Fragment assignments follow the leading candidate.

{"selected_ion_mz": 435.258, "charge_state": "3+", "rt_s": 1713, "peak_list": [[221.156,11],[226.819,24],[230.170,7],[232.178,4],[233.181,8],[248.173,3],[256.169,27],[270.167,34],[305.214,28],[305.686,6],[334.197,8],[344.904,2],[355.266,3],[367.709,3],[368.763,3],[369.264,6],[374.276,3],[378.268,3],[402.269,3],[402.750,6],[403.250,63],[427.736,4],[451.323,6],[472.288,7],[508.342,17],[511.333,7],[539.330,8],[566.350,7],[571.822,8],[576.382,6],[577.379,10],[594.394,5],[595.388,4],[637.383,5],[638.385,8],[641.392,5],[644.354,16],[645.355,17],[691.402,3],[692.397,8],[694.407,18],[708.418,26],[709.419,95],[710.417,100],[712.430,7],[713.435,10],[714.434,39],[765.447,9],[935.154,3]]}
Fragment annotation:
451.323 → y1+ +K(tmtpro)
508.342 → y2+ +G
637.383 → y3+ +E
694.407 → y4+ +G
765.447 → y5+ +A
402.269 → b1+ +(tmtpro)-P
539.330 → b2+ +H
270.167 → b2++
305.686 → b3++ +A
334.197 → b4++ +G
374.276 → a1+
511.333 → a2+
305.214 → whole tag
Putative peptide: (tmtpro)-PHAGEGK(tmtpro) (0.99)
Modified residues: a TMTpro tag on the N-terminus and a TMTpro tag on K7
Chemical formula: C45[13C]14H96N12[15N]4O16
Matched intensity: 22%
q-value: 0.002
Precursor neutral mass: 1302.752 Da
Stretches of unproven order: none

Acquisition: Protease used: trypsin. Acquired on Orbitrap Fusion Lumos.